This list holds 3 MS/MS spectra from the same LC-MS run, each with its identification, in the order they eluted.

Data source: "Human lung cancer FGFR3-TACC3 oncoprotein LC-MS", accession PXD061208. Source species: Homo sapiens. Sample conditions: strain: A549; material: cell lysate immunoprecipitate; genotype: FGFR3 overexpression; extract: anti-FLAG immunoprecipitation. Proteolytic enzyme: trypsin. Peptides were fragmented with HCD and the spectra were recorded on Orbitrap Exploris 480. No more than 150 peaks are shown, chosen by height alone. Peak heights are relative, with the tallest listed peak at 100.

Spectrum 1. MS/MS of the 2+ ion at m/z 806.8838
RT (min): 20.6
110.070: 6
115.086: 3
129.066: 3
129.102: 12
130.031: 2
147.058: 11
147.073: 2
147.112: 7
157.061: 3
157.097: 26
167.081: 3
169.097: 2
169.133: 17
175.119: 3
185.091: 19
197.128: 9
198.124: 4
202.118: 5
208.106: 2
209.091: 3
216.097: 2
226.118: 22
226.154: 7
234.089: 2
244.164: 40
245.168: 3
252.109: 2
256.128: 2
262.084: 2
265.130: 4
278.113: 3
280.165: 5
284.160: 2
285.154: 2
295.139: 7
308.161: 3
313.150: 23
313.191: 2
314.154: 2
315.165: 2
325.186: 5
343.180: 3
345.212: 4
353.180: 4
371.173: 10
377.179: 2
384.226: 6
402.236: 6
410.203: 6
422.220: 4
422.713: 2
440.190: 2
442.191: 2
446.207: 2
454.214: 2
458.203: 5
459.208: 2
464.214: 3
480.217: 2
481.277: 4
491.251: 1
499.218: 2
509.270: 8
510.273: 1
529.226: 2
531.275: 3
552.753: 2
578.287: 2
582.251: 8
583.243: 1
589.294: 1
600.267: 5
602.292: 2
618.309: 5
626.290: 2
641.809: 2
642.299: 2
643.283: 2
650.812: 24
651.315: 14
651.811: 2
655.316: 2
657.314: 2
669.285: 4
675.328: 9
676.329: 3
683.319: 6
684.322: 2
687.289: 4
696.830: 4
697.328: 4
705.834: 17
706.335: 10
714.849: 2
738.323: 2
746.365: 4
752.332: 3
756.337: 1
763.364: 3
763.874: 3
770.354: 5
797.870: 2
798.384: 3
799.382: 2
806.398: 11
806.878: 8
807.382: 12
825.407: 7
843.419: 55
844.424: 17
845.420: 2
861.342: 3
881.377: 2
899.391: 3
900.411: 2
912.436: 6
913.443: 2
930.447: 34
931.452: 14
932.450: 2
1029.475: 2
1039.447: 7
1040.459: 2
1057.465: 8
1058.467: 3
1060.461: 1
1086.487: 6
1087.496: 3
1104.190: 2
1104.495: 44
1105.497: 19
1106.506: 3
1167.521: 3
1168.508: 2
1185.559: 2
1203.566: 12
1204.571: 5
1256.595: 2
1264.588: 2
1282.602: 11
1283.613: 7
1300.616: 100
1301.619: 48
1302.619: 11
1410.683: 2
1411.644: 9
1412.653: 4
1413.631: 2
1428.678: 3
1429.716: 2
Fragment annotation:
m/z 129.066: int. AG
m/z 129.102: y1-H2O
m/z 147.112: y1
m/z 157.097: a2
m/z 167.081: b2-H2O
m/z 169.097: int. PA
m/z 169.133: int. PV-CO
m/z 185.091: b2
m/z 197.128: int. PV
m/z 198.124: int. PQ-CO
m/z 216.097: int. AGS
m/z 226.118: int. PQ
m/z 226.154: y2-H2O
m/z 234.089: int. C[+71.0371]S-CO
m/z 244.164: y2
m/z 245.168: y2 M+1
m/z 256.128: int. SPA
m/z 262.084: int. C[+71.0371]S
m/z 285.154: a3
m/z 295.139: b3-H2O
m/z 313.150: b3
m/z 314.154: b3 M+1
m/z 325.186: int. QPV
m/z 345.212: y3
m/z 371.173: int. PVC[+71.0371]
m/z 384.226: y4-H2O
m/z 402.236: y4
m/z 410.203: b4
m/z 442.191: int. PAGSE
m/z 458.203: int. PVC[+71.0371]S
m/z 459.208: int. PVC[+71.0371]S M+1
m/z 481.277: a5
m/z 509.270: b5
m/z 510.273: b5 M+1
m/z 531.275: y5
m/z 552.753: y11^2
m/z 602.292: y12^2
m/z 618.309: y6
m/z 641.809: y13-H2O^2
m/z 642.299: y13-NH3^2
m/z 650.812: y13^2
m/z 651.315: y13^2 M+1
m/z 651.811: y13^2 M+2
m/z 657.314: y7-H2O
m/z 675.328: y7
m/z 676.329: y7 M+1
m/z 683.319: b6
m/z 684.322: b6 M+1
m/z 705.834: y14-H2O^2
m/z 706.335: y14-H2O^2 M+1
m/z 714.849: y14^2
m/z 746.365: y8
m/z 752.332: b7-H2O
m/z 763.364: y15^2
m/z 770.354: b7
m/z 797.870: precursor-H2O^2
m/z 806.878: precursor^2
m/z 807.382: precursor^2 M+1
m/z 825.407: y9-H2O
m/z 843.419: y9
m/z 844.424: y9 M+1
m/z 845.420: y9 M+2
m/z 912.436: y10-H2O
m/z 913.443: y10-H2O M+1
m/z 930.447: y10
m/z 931.452: y10 M+1
m/z 932.450: y10 M+2
m/z 1086.487: y11-H2O
m/z 1087.496: y11-H2O M+1
m/z 1104.495: y11
m/z 1105.497: y11 M+1
m/z 1106.506: y11 M+2
m/z 1185.559: y12-H2O
m/z 1203.566: y12
m/z 1204.571: y12 M+1
m/z 1282.602: y13-H2O
m/z 1283.613: y13-H2O M+1
m/z 1300.616: y13
m/z 1301.619: y13 M+1
m/z 1302.619: y13 M+2
m/z 1411.644: y14-NH3
m/z 1412.653: y14-NH3 M+1
m/z 1428.678: y14
Leading candidate: SPQPVC[+71.0371]SPAGSEGTPK (fairly confident, 90%)
Precursor neutral mass: 1611.753 Da

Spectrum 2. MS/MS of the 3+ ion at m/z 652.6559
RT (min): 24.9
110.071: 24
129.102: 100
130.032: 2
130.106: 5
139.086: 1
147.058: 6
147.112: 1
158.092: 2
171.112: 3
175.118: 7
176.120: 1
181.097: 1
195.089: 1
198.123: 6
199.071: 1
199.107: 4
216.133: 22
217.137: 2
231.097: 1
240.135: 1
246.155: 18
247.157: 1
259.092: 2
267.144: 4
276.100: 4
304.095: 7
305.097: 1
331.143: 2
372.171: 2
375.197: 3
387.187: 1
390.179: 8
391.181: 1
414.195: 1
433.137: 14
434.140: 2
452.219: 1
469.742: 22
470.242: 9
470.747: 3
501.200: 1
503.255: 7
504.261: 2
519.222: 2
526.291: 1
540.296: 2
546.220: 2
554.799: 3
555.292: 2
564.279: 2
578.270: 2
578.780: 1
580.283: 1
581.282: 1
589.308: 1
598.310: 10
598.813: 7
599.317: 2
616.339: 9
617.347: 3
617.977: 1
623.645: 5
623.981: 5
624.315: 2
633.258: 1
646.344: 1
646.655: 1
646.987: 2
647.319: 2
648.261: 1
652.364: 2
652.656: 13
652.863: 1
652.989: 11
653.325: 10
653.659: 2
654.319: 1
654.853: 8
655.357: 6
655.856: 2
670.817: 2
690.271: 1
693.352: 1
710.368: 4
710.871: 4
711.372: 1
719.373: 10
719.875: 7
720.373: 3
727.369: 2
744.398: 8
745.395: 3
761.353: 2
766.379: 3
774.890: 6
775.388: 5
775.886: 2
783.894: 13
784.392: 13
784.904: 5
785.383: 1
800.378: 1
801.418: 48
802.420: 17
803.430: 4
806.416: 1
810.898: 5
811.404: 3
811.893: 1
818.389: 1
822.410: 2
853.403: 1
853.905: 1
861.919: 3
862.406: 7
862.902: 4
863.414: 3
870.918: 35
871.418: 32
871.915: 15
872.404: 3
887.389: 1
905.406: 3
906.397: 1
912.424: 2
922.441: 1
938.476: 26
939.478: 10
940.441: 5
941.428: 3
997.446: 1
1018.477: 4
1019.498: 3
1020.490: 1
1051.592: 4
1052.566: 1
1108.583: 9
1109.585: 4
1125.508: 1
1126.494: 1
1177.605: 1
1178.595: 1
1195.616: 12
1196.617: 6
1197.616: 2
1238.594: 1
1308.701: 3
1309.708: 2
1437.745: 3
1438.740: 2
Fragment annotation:
m/z 110.071: immonium H
m/z 158.092: y1-NH3
m/z 171.112: int. GL
m/z 175.118: y1
m/z 176.120: y1 M+1
m/z 195.089: int. HG
m/z 198.123: b2-H2O
m/z 199.107: b2-NH3
m/z 216.133: b2
m/z 217.137: b2 M+1
m/z 231.097: int. EE-CO
m/z 246.155: y2
m/z 247.157: y2 M+1
m/z 259.092: int. EE
m/z 276.100: int. C[+71.0371]E-CO
m/z 304.095: int. C[+71.0371]E
m/z 305.097: int. C[+71.0371]E M+1
m/z 372.171: b3-H2O
m/z 375.197: y3
m/z 387.187: int. ELSG
m/z 390.179: b3
m/z 391.181: b3 M+1
m/z 433.137: int. C[+71.0371]EE
m/z 434.140: int. C[+71.0371]EE M+1
m/z 469.742: y8^2
m/z 470.242: y8^2 M+1
m/z 470.747: y8^2 M+2
m/z 503.255: y4
m/z 504.261: y4 M+1
m/z 519.222: b4
m/z 546.220: int. C[+71.0371]EEL
m/z 554.799: y10^2
m/z 578.270: b10^2
m/z 589.308: y11-H2O^2
m/z 598.310: y11^2
m/z 598.813: y11^2 M+1
m/z 599.317: y11^2 M+2
m/z 616.339: y5
m/z 617.347: y5 M+1
m/z 623.645: y16^3
m/z 623.981: y16^3 M+1
m/z 624.315: y16^3 M+2
m/z 646.344: y12-NH3^2
m/z 646.655: precursor-H2O^3
m/z 646.987: precursor-NH3^3
m/z 647.319: precursor-NH3^3 M+1
m/z 648.261: b5
m/z 652.656: precursor^3
m/z 652.989: precursor^3 M+1
m/z 653.325: precursor^3 M+2
m/z 653.659: precursor^3 M+3
m/z 654.853: y12^2
m/z 655.357: y12^2 M+1
m/z 655.856: y12^2 M+2
m/z 670.817: b12^2
m/z 710.368: y13-H2O^2
m/z 710.871: y13-H2O^2 M+1
m/z 711.372: y13-H2O^2 M+2
m/z 719.373: y13^2
m/z 719.875: y13^2 M+1
m/z 720.373: y13^2 M+2
m/z 744.398: y6
m/z 745.395: y6 M+1
m/z 761.353: b6
m/z 774.890: y14-H2O^2
m/z 775.388: y14-H2O^2 M+1
m/z 775.886: y14-H2O^2 M+2
m/z 783.894: y14^2
m/z 784.392: y14^2 M+1
m/z 801.418: y7
m/z 802.420: y7 M+1
m/z 803.430: y7 M+2
m/z 861.919: y15-H2O^2
m/z 862.406: y15-NH3^2
m/z 862.902: y15-NH3^2 M+1
m/z 870.918: y15^2
m/z 871.418: y15^2 M+1
m/z 871.915: y15^2 M+2
m/z 887.389: b8-H2O
m/z 905.406: b8
m/z 938.476: y8
m/z 939.478: y8 M+1
m/z 1018.477: b9
m/z 1108.583: y10
m/z 1109.585: y10 M+1
m/z 1177.605: y11-H2O
m/z 1178.595: y11-NH3
m/z 1195.616: y11
m/z 1196.617: y11 M+1
m/z 1197.616: y11 M+2
m/z 1308.701: y12
m/z 1309.708: y12 M+1
m/z 1437.745: y13
m/z 1438.740: y13 M+1
Leading candidate: SKC[+71.0371]EELSGLHGQLQEAR (fairly confident, 90%)
Precursor neutral mass: 1954.946 Da

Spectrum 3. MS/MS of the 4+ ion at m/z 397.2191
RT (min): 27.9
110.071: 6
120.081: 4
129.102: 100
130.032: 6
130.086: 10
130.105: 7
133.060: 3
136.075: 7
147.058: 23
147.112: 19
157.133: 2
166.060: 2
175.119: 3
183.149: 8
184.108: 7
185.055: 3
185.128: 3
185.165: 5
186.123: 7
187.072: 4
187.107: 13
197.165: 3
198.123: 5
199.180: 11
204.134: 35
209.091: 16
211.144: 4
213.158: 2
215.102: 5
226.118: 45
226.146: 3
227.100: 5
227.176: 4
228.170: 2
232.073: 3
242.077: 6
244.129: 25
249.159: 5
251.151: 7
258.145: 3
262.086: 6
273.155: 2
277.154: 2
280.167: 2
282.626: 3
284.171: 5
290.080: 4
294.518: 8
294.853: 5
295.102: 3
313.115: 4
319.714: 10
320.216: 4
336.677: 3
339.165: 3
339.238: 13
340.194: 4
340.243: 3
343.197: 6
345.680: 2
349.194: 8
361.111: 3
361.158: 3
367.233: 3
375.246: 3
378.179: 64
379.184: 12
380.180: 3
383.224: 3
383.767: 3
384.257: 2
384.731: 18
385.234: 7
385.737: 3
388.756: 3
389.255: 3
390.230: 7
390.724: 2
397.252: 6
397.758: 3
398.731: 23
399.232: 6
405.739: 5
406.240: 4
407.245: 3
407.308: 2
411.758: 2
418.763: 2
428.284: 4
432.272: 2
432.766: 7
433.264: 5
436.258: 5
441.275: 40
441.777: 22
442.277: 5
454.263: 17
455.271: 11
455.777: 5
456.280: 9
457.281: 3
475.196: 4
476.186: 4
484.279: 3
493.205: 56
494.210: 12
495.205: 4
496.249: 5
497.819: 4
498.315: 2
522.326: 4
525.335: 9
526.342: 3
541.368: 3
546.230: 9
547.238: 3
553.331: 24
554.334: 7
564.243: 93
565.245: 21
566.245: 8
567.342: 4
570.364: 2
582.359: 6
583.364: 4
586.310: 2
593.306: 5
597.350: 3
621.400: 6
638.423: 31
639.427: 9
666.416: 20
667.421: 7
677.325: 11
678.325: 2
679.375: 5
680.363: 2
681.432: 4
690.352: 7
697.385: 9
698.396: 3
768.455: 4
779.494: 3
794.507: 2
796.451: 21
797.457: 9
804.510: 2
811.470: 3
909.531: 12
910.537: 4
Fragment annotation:
m/z 129.102: y1-H2O
m/z 130.086: y1-NH3
m/z 130.105: y1-H2O M+1
m/z 147.112: y1
m/z 157.133: int. IA-CO
m/z 183.149: int. PL-CO
m/z 185.128: int. IA
m/z 185.165: int. VI-CO
m/z 186.123: y2-H2O
m/z 187.072: int. AD
m/z 187.107: y2-NH3
m/z 199.180: int. II-CO
m/z 204.134: y2
m/z 211.144: int. PL
m/z 213.158: int. VI
m/z 215.102: int. DV
m/z 226.118: b2-H2O
m/z 227.100: b2-NH3
m/z 227.176: int. II
m/z 232.073: int. C[+71.0371]G
m/z 244.129: b2
m/z 262.086: int. DC[+71.0371]-CO
m/z 282.626: y5^2
m/z 290.080: int. DC[+71.0371]
m/z 339.165: y6^2
m/z 339.238: int. KPL
m/z 340.194: b6-H2O^2
m/z 340.243: int. KPL M+1
m/z 343.197: int. KDV
m/z 349.194: b6^2
m/z 378.179: y3
m/z 379.184: y3 M+1
m/z 436.258: b4-H2O
m/z 454.263: b4
m/z 455.271: b4 M+1
m/z 456.280: int. LKDV
m/z 457.281: int. LKDV M+1
m/z 475.196: y4-H2O
m/z 493.205: y4
m/z 494.210: y4 M+1
m/z 546.230: y5-H2O
m/z 547.238: y5-H2O M+1
m/z 553.331: int. PLKDV
m/z 554.334: int. PLKDV M+1
m/z 564.243: y5
m/z 565.245: y5 M+1
m/z 566.245: y5 M+2
m/z 582.359: b5
m/z 583.364: b5 M+1
m/z 666.416: int. PLKDVI
m/z 667.421: int. PLKDVI M+1
m/z 677.325: y6
m/z 678.325: y6 M+1
m/z 679.375: b6-H2O
m/z 680.363: b6-NH3
m/z 697.385: b6
m/z 768.455: a7
m/z 796.451: b7
m/z 797.457: b7 M+1
m/z 909.531: b8
m/z 910.537: b8 M+1
Leading candidate: DKPLKDVIIADC[+71.0371]GK (fairly confident, 90%)
Precursor neutral mass: 1584.847 Da